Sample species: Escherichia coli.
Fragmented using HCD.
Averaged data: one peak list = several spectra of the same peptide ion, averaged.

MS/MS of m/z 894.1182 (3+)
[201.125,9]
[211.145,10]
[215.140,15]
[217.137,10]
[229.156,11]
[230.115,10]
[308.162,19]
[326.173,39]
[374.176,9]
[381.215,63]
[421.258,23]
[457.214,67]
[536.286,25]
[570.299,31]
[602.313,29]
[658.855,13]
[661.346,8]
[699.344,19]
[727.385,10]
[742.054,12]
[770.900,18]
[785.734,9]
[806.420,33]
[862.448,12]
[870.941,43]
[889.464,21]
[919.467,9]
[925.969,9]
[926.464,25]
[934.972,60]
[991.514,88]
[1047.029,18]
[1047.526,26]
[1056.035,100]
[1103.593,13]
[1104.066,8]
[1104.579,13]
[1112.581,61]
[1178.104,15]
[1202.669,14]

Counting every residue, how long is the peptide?
23 amino acid residues.

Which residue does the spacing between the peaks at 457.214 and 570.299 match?
The match is leucine or isoleucine (L/I): gap 113.085, residue mass 113.084.

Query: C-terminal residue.
Arginine (R)

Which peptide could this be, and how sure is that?
1. Q(-17.03)TLMLELQEASHLPERLGDDFVR, 0.99

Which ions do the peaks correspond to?
ion	m/z
internal LP	211.145
internal TL	215.140
b(3)-H2O	308.162
b(3)	326.173
internal MLE	374.176
y(3)	421.258
b(4)	457.214
y(4)	536.286
b(5)	570.299
y(10) 2+	602.313
y(11) 2+	658.855
b(6)	699.344
y(12) 2+	727.385
y(13) 2+	770.900
y(20) 3+	785.734
y(14) 2+	806.420
y(15) 2+	870.941
y(16)-H2O 2+	925.969
y(16)-NH3 2+	926.464
y(16) 2+	934.972
y(17) 2+	991.514
y(18)-H2O 2+	1047.029
y(18)-NH3 2+	1047.526
y(18) 2+	1056.035
y(19)-NH3 2+	1104.066
y(19)-NH3 2+ 13C	1104.579
y(19) 2+	1112.581
y(20) 2+	1178.104